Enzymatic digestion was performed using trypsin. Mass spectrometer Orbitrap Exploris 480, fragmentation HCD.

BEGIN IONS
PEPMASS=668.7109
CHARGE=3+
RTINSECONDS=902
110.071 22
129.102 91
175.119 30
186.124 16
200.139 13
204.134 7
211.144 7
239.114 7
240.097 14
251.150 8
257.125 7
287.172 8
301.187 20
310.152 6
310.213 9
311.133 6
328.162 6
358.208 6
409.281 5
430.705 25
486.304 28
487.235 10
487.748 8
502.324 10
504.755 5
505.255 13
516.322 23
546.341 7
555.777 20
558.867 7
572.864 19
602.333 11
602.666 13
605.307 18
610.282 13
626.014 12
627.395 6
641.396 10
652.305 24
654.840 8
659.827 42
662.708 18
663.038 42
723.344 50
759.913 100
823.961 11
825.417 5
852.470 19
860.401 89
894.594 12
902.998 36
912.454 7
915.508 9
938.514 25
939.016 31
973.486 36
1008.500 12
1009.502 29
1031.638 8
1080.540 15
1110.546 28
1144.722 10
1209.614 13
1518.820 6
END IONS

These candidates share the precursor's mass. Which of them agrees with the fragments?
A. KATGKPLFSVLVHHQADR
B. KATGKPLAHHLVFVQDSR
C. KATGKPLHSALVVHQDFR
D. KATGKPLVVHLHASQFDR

D
Matched b and y ions stand at 13 for A, 13 for B, 13 for C and 27 for D.

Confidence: high, 99%
Fragment assignments: 759.913 y13^2, 860.401 y7, 723.344 y6, 663.038 p-17^3, 973.486 y8, 902.998 y16^2, 939.016 y17^2+i, 175.119 y1, 1110.546 y9, 486.304 b5, 430.705 y7^2, 938.514 y17^2, 652.305 y5, 516.322 b10^2, 110.071 H immonium, 555.777 y9^2, 301.187 b3, 572.864 b11^2, 852.470 y15^2, 662.708 p-18^3, 605.307 y10^2, 186.124 GK internal, 602.666 y16^3+i, 200.139 b2, 1209.614 y10, 626.014 y17^3, 602.333 y16^3, 823.961 y14^2, 1144.722 b11, 641.396 b12^2, 310.213 PLV internal, 915.508 b17^2, 1031.638 b10, 287.172 TGK internal, 251.150 HL internal, 654.840 y11^2, 546.341 PLVVH internal, 211.144 PL internal, 1518.820 y13, 358.208 b4, 409.281 PLVV internal